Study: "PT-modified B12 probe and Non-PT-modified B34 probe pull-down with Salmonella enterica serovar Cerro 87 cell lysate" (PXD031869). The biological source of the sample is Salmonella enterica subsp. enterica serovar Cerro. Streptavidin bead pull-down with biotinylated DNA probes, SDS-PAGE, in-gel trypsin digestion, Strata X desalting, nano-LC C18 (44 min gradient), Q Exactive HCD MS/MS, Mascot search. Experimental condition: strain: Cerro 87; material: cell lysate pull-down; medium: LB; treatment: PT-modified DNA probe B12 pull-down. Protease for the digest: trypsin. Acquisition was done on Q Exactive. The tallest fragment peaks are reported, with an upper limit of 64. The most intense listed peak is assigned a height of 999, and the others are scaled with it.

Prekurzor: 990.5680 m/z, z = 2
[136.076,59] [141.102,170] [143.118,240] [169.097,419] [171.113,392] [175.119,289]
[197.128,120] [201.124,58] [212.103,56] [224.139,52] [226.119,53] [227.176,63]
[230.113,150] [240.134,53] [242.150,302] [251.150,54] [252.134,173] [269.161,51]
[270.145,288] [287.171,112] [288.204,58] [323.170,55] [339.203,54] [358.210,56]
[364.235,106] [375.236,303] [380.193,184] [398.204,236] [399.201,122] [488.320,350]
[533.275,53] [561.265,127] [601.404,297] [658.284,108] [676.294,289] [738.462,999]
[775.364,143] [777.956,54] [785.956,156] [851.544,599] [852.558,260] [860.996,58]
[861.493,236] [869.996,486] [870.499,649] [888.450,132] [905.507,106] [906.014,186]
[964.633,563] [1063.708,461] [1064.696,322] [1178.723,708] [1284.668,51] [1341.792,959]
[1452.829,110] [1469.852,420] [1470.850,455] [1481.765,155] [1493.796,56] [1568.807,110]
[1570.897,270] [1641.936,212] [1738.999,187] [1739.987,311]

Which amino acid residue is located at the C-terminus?
R = arginine.

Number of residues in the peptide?
Its length is 18 residues.

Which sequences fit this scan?
1. GLAPATQYDVLIHILSLR (secure, 99%)

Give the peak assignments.
136.076: imm Y, 141.102: internal-AP-CO, 143.118: a(2), 169.097: internal-AP, 171.113: b(2), 175.119: y(1), 201.124: internal-LS, 212.103: internal-TQ-H2O, 224.139: b(3)-H2O, 227.176: internal-LI, 230.113: internal-TQ, 240.134: internal-APA, 242.150: b(3), 251.150: internal-IH, 252.134: internal-PAT-H2O, 270.145: internal-PAT, 288.204: y(2), 339.203: b(4), 358.210: y(3)-NH3, 364.235: internal-LIH, 375.236: y(3), 398.204: internal-PATQ, 488.320: y(4), 561.265: internal-PATQY, 601.404: y(5), 676.294: internal-PATQYD, 738.462: y(6), 785.956: y(13)++, 851.544: y(7), 860.996: y(15)-H2O++, 869.996: y(15)++, 870.499: y(15)++ isotope, 905.507: y(16)++, 906.014: y(16)++ isotope, 964.633: y(8), 1063.708: y(9), 1178.723: y(10), 1341.792: y(11), 1452.829: y(12)-NH3, 1469.852: y(12), 1470.850: y(12) isotope, 1570.897: y(13), 1641.936: y(14), 1738.999: y(15), 1739.987: y(15) isotope

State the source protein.
Dyp-type peroxidase (yfeX, A0A2T9QCK4), residues 85 to 102; number of other genes with the same peptide: 1.

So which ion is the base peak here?
Identity of m/z 738.462: y(6) - the last 6 residues (HILSLR), charge 1+.

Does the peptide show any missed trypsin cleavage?
None.